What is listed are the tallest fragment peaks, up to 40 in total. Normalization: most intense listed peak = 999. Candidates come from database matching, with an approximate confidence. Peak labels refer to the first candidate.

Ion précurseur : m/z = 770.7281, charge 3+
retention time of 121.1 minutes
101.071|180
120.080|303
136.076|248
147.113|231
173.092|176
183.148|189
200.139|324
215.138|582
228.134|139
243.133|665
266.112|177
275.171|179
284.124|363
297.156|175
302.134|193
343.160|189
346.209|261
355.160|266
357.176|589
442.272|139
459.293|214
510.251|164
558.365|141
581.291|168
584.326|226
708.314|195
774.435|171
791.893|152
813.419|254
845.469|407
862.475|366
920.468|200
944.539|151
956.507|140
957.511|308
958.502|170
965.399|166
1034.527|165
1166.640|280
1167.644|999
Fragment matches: {"Imm-Q": 101.071, "Imm-F": 120.080, "y1": 147.113, "internal-AT": 173.092, "internal-NI-CO": 200.139, "a2": 215.138, "internal-NI": 228.134, "b2": 243.133, "y2": 275.171, "internal-PAQ": 297.156, "y3": 346.209, "b3": 357.176, "y4": 459.293, "y5": 558.365, "b6": 708.314, "y7": 774.435, "y8": 845.469, "y9": 944.539, "y19 2+": 1034.527}
Ranked matches:
1) LENIDVPAQFSQVATDVLAQK with an aluminium ion in place of three protons (+23.958 Da); the site is not settled (fairly high)
Neutral mass: 2309.162 Da

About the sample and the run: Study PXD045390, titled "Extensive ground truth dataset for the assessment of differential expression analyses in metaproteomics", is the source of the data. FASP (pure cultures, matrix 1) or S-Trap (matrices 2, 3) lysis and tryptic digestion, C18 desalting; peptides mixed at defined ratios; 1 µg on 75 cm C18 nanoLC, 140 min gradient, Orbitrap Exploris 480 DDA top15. Protein cleavage by trypsin. Peptides were fragmented with HCD and the spectra were recorded on Orbitrap Exploris 480.